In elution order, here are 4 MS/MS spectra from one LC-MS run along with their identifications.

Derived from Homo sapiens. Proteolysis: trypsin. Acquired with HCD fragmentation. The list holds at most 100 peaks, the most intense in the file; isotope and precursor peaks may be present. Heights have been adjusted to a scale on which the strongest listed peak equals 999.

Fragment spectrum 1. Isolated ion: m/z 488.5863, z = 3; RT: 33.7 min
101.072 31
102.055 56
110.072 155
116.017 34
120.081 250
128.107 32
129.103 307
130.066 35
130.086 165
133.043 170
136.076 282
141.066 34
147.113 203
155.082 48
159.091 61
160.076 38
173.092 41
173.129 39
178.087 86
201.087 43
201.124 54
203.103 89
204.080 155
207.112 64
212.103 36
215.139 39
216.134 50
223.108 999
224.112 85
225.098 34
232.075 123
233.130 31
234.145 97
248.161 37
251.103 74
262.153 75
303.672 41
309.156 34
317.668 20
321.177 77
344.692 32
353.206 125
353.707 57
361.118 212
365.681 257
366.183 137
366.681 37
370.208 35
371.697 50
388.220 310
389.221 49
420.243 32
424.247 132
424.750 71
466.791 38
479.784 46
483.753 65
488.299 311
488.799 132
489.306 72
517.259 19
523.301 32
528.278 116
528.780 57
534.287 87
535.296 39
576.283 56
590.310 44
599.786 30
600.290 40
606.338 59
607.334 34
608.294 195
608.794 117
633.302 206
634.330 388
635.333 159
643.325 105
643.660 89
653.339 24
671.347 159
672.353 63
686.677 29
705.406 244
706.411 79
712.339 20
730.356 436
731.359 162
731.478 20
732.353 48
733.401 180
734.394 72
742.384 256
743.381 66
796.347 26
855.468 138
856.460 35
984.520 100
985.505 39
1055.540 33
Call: FTRTQVPGGMPGSK selected as M+1, 90%
Assigned peaks:
101.072,immonium Q
120.081,immonium F
129.103,y1-18
130.086,y1-17
147.113,y1
212.103,internal-PGG
216.134,y2-18
234.145,y2
309.156,b5-17^2
317.668,b5^2
365.681,y8^2
366.183,y8^2+i
366.681,y8^2+2i
370.208,y4-18
388.220,y4
389.221,y4+i
576.283,y6
606.338,a5
633.302,y7
634.330,b5
635.333,b5+i
705.406,a6
706.411,a6+i
712.339,y8-18
730.356,y8
731.359,y8+i
733.401,b6

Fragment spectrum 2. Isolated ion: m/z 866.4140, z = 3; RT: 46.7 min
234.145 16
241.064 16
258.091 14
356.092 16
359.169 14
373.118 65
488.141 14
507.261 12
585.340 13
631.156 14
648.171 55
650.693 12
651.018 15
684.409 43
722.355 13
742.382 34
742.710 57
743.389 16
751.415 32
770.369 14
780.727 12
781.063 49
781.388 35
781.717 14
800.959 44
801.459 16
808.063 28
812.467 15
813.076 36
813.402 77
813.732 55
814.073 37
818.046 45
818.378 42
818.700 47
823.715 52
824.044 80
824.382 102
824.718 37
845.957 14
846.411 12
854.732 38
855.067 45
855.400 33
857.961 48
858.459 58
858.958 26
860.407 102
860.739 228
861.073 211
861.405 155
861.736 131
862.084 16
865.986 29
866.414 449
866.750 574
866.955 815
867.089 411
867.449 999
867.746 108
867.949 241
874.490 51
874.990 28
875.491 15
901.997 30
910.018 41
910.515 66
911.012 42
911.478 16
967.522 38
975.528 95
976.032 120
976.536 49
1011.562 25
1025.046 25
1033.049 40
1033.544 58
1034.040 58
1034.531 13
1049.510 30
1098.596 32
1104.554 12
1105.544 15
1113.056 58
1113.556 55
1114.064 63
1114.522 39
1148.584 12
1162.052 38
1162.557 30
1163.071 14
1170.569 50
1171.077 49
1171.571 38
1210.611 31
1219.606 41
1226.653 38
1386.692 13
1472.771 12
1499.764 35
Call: C[Carbamidomethyl]PDC[Carbamidomethyl]DMAFVTSGELVRHRRYK, 99%
Assigned peaks:
258.091,b2
373.118,b3
488.141,internal-PDC[Carbamidomethyl]D
648.171,b5
751.415,y12^2
800.959,y13^2
801.459,y13^2+i
860.407,precursor-18^3
860.739,precursor-17^3
861.073,precursor-17^3+i
861.405,precursor-17^3+2i
861.736,precursor-17^3+3i
866.414,precursor^3
866.750,precursor^3+i
867.089,precursor^3+2i
874.490,y14^2
874.990,y14^2+i
875.491,y14^2+2i
975.528,y16^2
976.032,y16^2+i
976.536,y16^2+2i
1033.049,y17^2
1033.544,y17^2+i
1034.040,y17^2+2i
1113.056,y18^2
1113.556,y18^2+i
1114.064,y18^2+2i
1162.052,y19-17^2
1162.557,y19-17^2+i
1170.569,y19^2
1171.077,y19^2+i
1171.571,y19^2+2i

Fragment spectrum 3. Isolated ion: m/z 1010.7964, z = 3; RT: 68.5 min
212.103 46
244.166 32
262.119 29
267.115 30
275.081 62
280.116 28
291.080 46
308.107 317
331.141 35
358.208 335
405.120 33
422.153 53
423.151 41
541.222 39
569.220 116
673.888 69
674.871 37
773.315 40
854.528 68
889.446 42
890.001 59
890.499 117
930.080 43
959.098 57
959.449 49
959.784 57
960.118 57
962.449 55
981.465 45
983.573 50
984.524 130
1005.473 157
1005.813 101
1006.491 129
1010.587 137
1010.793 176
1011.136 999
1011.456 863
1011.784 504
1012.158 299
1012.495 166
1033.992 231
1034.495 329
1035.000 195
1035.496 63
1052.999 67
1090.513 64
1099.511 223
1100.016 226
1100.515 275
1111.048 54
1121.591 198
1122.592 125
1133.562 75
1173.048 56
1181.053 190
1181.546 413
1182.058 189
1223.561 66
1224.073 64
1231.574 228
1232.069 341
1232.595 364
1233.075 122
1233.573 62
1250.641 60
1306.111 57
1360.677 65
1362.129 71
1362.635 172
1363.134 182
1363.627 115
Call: FC[Carbamidomethyl]NFTYMGNSSTELEQHFLQTHPNK, 90%
Assigned peaks:
212.103,internal-PN
262.119,internal-NF
275.081,internal-C[Carbamidomethyl]N
280.116,a2
308.107,b2
358.208,y3
405.120,b3-17
422.153,b3
541.222,a4
569.220,b4
984.524,y8
1005.473,y17^2
1010.793,precursor^3
1033.992,y18^2
1034.495,y18^2+i
1035.000,y18^2+2i
1035.496,y18^2+3i
1090.513,y19-18^2
1099.511,y19^2
1100.016,y19^2+i
1100.515,y19^2+2i
1121.591,y9
1122.592,y9+i
1181.053,y20^2
1181.546,y20^2+i
1231.574,y21^2
1232.069,y21^2+i
1232.595,y10-17
1360.677,y11-18
1362.129,y23^2
1362.635,y23^2+i
1363.134,y23^2+2i
1363.627,y23^2+3i

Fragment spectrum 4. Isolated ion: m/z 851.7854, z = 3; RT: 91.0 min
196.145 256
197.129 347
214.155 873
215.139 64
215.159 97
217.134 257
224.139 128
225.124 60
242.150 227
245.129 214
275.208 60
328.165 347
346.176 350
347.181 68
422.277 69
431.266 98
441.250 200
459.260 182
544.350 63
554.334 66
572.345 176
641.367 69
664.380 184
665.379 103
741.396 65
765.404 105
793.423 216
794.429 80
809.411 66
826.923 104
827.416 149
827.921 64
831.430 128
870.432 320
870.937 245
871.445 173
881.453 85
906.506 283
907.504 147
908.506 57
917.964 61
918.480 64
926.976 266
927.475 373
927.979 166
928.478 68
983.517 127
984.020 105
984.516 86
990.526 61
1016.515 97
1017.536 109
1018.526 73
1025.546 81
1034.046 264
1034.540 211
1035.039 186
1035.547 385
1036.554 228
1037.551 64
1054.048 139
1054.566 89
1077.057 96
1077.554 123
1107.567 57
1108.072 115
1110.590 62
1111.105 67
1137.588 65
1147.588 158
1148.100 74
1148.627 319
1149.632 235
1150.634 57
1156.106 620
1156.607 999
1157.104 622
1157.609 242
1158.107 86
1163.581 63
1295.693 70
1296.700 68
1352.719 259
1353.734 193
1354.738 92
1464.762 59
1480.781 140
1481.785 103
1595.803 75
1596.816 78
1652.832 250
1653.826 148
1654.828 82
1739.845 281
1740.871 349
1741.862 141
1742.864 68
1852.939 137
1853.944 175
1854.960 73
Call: QIPFTILSGDQGFLELENQFKK selected as M+1, 90%
Assigned peaks:
197.129,internal-TI-18
214.155,a2
215.139,internal-TI
215.159,a2+i
217.134,internal-PF-28
224.139,b2-18
225.124,b2-17
242.150,b2
245.129,internal-PF
275.208,y2
328.165,internal-PFT-18
346.176,internal-PFT
347.181,internal-PFT+i
422.277,y3
459.260,internal-IPFT
572.345,internal-PFTIL
664.380,y5
665.379,y5+i
793.423,y6
794.429,y6+i
826.923,y14^2
870.432,y15^2
870.937,y15^2+i
871.445,y15^2+2i
906.506,y7
907.504,y7+i
908.506,y7+2i
917.964,y16-18^2
926.976,y16^2
927.475,y16^2+i
927.979,y16^2+2i
928.478,y16^2+3i
983.517,y17^2
984.020,y17^2+i
984.516,y17^2+2i
1017.536,y8-18
1018.526,y8-17
1034.046,y18^2
1034.540,y18^2+i
1035.039,y18^2+2i
1035.547,y8
1036.554,y8+i
1037.551,y8+2i
1054.566,b10-18
1107.567,y19^2
1108.072,y19^2+i
1147.588,y20-17^2
1148.627,y9
1149.632,y9+i
1150.634,y9+2i
1156.106,y20^2
1156.607,y20^2+i
1157.104,y20^2+2i
1157.609,y20^2+3i
1295.693,y10
1296.700,y10+i
1352.719,y11
1480.781,y12
1481.785,y12+i
1595.803,y13
1596.816,y13+i
1652.832,y14
1653.826,y14+i
1654.828,y14+2i
1739.845,y15
1852.939,y16
1853.944,y16+i
1854.960,y16+2i